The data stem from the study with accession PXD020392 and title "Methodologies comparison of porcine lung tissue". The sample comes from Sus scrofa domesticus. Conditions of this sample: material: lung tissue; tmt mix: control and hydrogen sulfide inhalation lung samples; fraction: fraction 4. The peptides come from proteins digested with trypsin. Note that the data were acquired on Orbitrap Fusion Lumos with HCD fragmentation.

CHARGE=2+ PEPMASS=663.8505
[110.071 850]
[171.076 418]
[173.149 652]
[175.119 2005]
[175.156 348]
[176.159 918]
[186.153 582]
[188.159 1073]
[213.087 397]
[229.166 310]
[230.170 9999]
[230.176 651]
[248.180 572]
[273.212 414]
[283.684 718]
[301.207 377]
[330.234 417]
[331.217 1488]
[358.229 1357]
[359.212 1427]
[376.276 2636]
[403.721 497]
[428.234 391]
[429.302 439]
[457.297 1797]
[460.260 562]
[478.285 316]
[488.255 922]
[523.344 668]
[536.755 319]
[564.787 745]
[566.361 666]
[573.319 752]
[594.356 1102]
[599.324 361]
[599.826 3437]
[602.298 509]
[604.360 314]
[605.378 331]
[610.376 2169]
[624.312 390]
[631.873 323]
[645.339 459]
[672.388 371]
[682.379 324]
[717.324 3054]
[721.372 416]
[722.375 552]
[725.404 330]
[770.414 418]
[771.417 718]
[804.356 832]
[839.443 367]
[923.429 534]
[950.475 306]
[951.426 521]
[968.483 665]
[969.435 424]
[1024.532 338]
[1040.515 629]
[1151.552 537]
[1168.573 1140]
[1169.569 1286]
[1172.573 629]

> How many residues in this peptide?
7 amino acid residues.

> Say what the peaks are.
  230.170 cleaved tag
  331.217 a1
  359.212 b1
  376.276 y1
  460.260 a2
  488.255 b2
  523.344 y2
  602.298 b3
  610.376 y3
  717.324 b4
  725.404 y4
  804.356 b5
  839.443 y5
  923.429 a6
  950.475 y6-H2O
  951.426 b6
  968.483 y6

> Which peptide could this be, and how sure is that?
1. (tmt)-EENDSFK(tmt) | high

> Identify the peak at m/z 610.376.
The ion y3 accounts for m/z 610.376: the last 3 residues (SFK), charge 1+.